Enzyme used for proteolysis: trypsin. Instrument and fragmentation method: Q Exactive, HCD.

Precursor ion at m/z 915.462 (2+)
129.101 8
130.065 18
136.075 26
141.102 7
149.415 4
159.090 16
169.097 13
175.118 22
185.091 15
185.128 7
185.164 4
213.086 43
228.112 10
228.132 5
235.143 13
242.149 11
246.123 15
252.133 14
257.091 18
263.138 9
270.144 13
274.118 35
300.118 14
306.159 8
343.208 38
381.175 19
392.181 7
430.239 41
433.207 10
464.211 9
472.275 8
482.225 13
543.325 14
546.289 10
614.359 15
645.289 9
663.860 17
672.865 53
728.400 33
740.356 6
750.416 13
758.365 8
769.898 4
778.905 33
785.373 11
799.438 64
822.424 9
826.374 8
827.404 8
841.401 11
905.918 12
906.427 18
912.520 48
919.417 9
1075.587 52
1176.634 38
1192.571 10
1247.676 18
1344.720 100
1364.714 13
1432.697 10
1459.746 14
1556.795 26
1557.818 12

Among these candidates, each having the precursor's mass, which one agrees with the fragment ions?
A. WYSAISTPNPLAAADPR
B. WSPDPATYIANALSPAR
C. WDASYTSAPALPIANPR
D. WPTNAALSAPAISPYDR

Chosen: B (WSPDPATYIANALSPAR). A count of matched b and y ions gives 3 for A, 18 for B, 2 for C and 2 for D.

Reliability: 99%
Fragment matches:
136.075 → imm Y
141.102 → PA-CO internal
159.090 → imm W
169.097 → PA internal
175.118 → y1
185.091 → SP internal
185.128 → IA internal
213.086 → PD internal
246.123 → a2
252.133 → PAT-H2O internal
270.144 → PAT internal
274.118 → b2
300.118 → SPD internal
343.208 → y3
381.175 → PDPA internal
430.239 → y4
433.207 → PATY internal
482.225 → PDPAT internal
543.325 → y5
546.289 → PATYI internal
614.359 → y6
645.289 → PDPATY internal
663.860 → y13-H2O++
672.865 → y13++
728.400 → y7
769.898 → y15-H2O++
778.905 → y15++
799.438 → y8
822.424 → y16++
912.520 → y9
1075.587 → y10
1176.634 → y11
1247.676 → y12
1344.720 → y13
1459.746 → y14
1556.795 → y15